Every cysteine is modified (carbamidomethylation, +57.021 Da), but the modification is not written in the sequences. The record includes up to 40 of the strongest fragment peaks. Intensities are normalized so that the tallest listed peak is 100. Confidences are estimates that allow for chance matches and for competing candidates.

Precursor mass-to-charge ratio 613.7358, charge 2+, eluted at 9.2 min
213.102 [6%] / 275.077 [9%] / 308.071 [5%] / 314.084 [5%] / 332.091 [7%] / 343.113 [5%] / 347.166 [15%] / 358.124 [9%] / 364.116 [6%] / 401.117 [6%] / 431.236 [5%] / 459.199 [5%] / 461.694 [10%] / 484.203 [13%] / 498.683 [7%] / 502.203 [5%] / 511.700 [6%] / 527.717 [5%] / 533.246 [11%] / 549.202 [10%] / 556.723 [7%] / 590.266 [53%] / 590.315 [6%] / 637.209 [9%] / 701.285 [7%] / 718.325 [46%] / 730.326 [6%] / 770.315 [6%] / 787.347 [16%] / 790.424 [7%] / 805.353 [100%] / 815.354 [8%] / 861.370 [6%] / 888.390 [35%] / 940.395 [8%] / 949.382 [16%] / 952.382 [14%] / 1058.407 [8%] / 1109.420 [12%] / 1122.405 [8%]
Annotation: 347.166 is y3, 533.246 is y4, 590.266 is y5, 718.325 is y6, 805.353 is y7, 952.382 is y8, 556.723 is y9++, 275.077 is b2, 637.209 is b5, 787.347 is y7-H2O, 888.390 is y8-CH4SO, 308.071 is internal-CM[+15.9949], 459.199 is internal-SQGW
Suggested sequence: NCM[+15.9949]SQGWDGR (confidence 99%)
Chemical formula: C47H71N17O18S2
Calculated mass: 1225.4604 Da
Explained intensity: 61%
Protein match: Sushi domain-containing protein (A0A8D0ALH5)
Residues: 107-116
Order taken from the database: D8-R10

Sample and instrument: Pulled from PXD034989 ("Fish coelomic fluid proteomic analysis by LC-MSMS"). Protein digestion was performed with trypsin. The instrument in this experiment was timsTOF Pro.